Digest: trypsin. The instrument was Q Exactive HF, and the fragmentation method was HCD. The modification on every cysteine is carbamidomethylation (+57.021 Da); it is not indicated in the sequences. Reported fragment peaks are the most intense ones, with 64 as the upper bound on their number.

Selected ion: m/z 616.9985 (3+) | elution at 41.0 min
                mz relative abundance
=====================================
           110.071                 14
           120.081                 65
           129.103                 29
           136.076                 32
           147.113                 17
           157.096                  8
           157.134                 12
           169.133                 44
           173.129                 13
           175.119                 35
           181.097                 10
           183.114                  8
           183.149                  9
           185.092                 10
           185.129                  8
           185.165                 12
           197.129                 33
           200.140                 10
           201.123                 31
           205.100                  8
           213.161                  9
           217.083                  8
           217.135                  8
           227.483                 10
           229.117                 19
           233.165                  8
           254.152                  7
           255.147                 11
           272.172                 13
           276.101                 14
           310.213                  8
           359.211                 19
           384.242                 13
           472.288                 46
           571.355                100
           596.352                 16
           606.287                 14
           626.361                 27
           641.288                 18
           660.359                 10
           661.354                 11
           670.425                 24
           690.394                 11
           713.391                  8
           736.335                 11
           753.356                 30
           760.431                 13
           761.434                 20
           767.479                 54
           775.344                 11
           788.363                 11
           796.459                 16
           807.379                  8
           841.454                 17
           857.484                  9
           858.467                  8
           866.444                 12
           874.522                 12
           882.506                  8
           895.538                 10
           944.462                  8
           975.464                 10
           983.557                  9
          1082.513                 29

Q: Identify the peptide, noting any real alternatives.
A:
* KYEQGFITDPVVLSPR (prob. 0.99)

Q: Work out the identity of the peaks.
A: 175.119 y1 | 272.172 y2 | 472.288 y4 | 571.355 y5 | 670.425 y6 | 767.479 y7 | 384.242 y7++ | 882.506 y8 | 983.557 y9 | 606.287 b5 | 753.356 b6 | 866.444 b7 | 1082.513 b9 | 255.147 y2-NH3 | 736.335 b6-NH3 | 157.096 internal-SP-CO | 169.133 internal-PV-CO | 173.129 internal-LS-CO | 183.114 internal-LS-H2O | 185.092 internal-SP | 185.165 internal-VL-CO | 197.129 internal-PV | 201.123 internal-LS | 213.161 internal-VL | 217.083 internal-TD | 120.081 imm(F) | 136.076 imm(Y)

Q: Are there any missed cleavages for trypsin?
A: 1, namely after K1.